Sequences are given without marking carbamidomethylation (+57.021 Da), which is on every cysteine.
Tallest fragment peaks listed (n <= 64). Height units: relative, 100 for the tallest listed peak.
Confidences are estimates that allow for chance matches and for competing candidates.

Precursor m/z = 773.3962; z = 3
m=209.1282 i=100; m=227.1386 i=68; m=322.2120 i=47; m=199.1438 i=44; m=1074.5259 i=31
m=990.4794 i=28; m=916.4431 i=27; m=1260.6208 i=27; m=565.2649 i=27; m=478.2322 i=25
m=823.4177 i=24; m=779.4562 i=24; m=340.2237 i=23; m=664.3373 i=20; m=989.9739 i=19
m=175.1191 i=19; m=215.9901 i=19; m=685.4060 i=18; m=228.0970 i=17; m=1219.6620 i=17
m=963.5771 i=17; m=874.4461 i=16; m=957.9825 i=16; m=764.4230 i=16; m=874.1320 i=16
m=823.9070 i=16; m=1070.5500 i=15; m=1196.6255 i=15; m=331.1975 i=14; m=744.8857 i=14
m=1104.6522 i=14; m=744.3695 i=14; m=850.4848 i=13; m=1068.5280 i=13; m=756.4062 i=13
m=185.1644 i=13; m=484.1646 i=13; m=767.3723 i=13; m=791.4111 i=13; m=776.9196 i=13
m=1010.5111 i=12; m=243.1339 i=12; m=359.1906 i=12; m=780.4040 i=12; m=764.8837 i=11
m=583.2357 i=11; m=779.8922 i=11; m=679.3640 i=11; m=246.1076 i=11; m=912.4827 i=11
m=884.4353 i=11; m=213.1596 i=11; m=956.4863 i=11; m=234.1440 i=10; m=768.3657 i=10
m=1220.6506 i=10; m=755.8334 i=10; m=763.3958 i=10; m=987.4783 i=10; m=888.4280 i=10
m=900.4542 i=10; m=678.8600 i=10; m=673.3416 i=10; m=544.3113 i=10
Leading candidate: [+26.0157]-VTIFGESAGGISVSSHVVSPM[+15.9949]SK
How sure: highly likely, 85%
Alternative assignments: none close
Modifications: an acetaldehyde adduct on the N-terminus and oxidation on M21; Bonds covered: 16 of 22; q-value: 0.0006; Taxon: Mus musculus; Precursor neutral mass: 2317.167 Da; Stretches of unproven order: V1-T2, G9-I11, S12-V13, P20-M21, S22-K23
What each peak is: 199.1438 is a(2), 209.1282 is b(2)-H2O, 227.1386 is b(2), 234.1440 is y(2), 322.2120 is b(3)-H2O, 340.2237 is b(3), 478.2322 is y(4), 544.3113 is b(5), 565.2649 is y(5), 664.3373 is y(6), 744.3695 is y(15)++, 763.3958 is y(7), 779.8922 is y(16)++, 791.4111 is y(17)-CH4SO++, 823.4177 is y(17)++, 900.4542 is y(8), 916.4431 is y(19)++, 957.9825 is y(20)-CH4SO++, 987.4783 is y(9), 989.9739 is y(20)++, 990.4794 is y(20)++ iso1, 1074.5259 is y(10), 1196.6255 is y(12)-CH4SO, 1260.6208 is y(12)

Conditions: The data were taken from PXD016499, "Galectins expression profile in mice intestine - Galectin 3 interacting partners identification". Taxonomy: Mus musculus. The protease here was trypsin. Which fragmentation method? HCD.